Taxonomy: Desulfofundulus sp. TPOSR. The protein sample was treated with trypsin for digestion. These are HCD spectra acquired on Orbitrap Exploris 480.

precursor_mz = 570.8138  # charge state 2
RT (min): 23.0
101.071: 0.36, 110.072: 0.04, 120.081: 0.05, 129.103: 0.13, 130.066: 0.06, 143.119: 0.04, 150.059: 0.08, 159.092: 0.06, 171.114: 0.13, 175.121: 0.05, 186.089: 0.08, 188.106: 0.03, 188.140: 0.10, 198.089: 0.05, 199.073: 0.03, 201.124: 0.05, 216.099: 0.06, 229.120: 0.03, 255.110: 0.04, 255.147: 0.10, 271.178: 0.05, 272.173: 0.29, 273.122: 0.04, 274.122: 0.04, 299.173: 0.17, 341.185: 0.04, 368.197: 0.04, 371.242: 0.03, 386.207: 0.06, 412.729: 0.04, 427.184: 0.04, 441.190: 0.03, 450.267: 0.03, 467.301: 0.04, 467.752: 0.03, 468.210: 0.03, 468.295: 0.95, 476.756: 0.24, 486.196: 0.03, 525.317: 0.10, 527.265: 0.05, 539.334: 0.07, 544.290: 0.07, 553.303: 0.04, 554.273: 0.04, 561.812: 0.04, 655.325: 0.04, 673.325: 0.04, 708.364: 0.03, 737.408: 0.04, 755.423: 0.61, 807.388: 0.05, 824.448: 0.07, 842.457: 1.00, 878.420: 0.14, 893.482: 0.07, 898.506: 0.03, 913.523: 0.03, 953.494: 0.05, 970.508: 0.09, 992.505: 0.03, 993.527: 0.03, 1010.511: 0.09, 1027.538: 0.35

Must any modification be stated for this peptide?
Nope.

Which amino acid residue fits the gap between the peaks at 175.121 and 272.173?
Observed difference: 97.052. Matching residue: proline (P). Residue mass: 97.053.

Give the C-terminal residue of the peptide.
R, that is, arginine.

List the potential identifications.
LGQSWTPVPR, 0.99

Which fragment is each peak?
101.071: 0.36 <immonium Q>, 110.072: 0.04 <n/a>, 120.081: 0.05 <n/a>, 129.103: 0.13 <n/a>, 130.066: 0.06 <n/a>, 143.119: 0.04 <a2>, 150.059: 0.08 <n/a>, 159.092: 0.06 <immonium W>, 171.114: 0.13 <b2>, 175.121: 0.05 <y1>, 186.089: 0.08 <int. GQ>, 188.106: 0.03 <n/a>, 188.140: 0.10 <n/a>, 198.089: 0.05 <int. QS-H2O>, 199.073: 0.03 <n/a>, 201.124: 0.05 <n/a>, 216.099: 0.06 <int. QS>, 229.120: 0.03 <n/a>, 255.110: 0.04 <int. GQS-H2O>, 255.147: 0.10 <y2-NH3>, 271.178: 0.05 <a3>, 272.173: 0.29 <y2>, 273.122: 0.04 <int. GQS>, 274.122: 0.04 <int. SW>, 299.173: 0.17 <b3>, 341.185: 0.04 <n/a>, 368.197: 0.04 <b4-H2O>, 371.242: 0.03 <y3>, 386.207: 0.06 <b4>, 412.729: 0.04 <y7-H2O^2>, 427.184: 0.04 <n/a>, 441.190: 0.03 <n/a>, 450.267: 0.03 <n/a>, 467.301: 0.04 <n/a>, 467.752: 0.03 <n/a>, 468.210: 0.03 <n/a>, 468.295: 0.95 <y4>, 476.756: 0.24 <y8-H2O^2>, 486.196: 0.03 <n/a>, 525.317: 0.10 <n/a>, 527.265: 0.05 <n/a>, 539.334: 0.07 <n/a>, 544.290: 0.07 <n/a>, 553.303: 0.04 <n/a>, 554.273: 0.04 <b5-H2O>, 561.812: 0.04 <precursor-H2O^2>, 655.325: 0.04 <b6-H2O>, 673.325: 0.04 <n/a>, 708.364: 0.03 <n/a>, 737.408: 0.04 <y6-H2O>, 755.423: 0.61 <y6>, 807.388: 0.05 <n/a>, 824.448: 0.07 <y7-H2O>, 842.457: 1.00 <y7>, 878.420: 0.14 <n/a>, 893.482: 0.07 <n/a>, 898.506: 0.03 <n/a>, 913.523: 0.03 <n/a>, 953.494: 0.05 <y8-NH3>, 970.508: 0.09 <y8>, 992.505: 0.03 <n/a>, 993.527: 0.03 <n/a>, 1010.511: 0.09 <y9-NH3>, 1027.538: 0.35 <y9>

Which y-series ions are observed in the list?
y1, y2, y3, y4, y6, y7, y8 and y9.

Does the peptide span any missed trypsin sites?
No, none.

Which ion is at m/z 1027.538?
m/z 1027.538, ion y9, the last 9 residues (GQSWTPVPR), charge 1+.

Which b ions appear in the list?
b2, b3 and b4.